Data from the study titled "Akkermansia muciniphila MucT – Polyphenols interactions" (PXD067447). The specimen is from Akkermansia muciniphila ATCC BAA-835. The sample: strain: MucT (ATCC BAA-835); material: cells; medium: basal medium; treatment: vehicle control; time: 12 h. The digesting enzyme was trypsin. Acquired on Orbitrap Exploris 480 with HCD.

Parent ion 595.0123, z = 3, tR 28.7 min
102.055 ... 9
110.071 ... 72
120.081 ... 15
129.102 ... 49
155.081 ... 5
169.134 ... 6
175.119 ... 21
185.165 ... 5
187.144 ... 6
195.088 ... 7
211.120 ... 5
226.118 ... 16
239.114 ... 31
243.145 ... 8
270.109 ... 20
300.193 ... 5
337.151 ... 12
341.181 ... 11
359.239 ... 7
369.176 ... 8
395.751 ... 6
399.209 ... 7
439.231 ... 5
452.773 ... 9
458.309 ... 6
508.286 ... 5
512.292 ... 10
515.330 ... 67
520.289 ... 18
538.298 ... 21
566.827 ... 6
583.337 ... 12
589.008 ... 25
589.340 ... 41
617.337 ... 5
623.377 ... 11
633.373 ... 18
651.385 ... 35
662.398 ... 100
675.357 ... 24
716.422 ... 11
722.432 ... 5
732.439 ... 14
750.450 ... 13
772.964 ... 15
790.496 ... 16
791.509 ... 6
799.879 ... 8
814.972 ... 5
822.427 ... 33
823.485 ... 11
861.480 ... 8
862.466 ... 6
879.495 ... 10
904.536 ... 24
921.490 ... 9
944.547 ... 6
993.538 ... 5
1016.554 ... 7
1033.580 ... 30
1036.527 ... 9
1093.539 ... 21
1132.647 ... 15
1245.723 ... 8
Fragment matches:
175.119 → y(1)
359.239 → y(3)
458.309 → y(4)
515.330 → y(5)
662.398 → y(6)
790.496 → y(7)
395.751 → y(7)^2
904.536 → y(8)
452.773 → y(8)^2
1033.580 → y(9)
1132.647 → y(10)
566.827 → y(10)^2
1245.723 → y(11)
716.422 → y(13)^2
772.964 → y(14)^2
823.485 → y(15)^2
239.114 → b(2)
439.231 → b(4)
538.298 → b(5)
651.385 → b(6)
750.450 → b(7)
879.495 → b(8)
993.538 → b(9)
1016.554 → y(9)-NH3
508.286 → y(9)-H2O^2
814.972 → y(15)-NH3^2
520.289 → b(5)-H2O
633.373 → b(6)-H2O
732.439 → b(7)-H2O
861.480 → b(8)-H2O
211.120 → a(2)
589.008 → p-H2O^3
589.340 → p-NH3^3
243.145 → int. NK
300.193 → int. ISV
102.055 → imm(E)
110.071 → imm(H)
120.081 → imm(F)
Possible peptides:
1. HTISVLVENKFGVLAR: secure
Chemical formula: C81H135N23O22 | Theoretical neutral mass: 1782.0152 Da | Precursor mass error: -0.1 ppm | Share of listed intensity explained: 70% | Backbone bonds with an ion: 14 of 15 | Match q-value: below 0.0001 | Source protein: Acetolactate synthase small subunit (Amuc_0809, B2UQA7) | Location: 4-19 | Measured neutral mass: 1782.015 Da | Order not shown by the fragments: L14-A15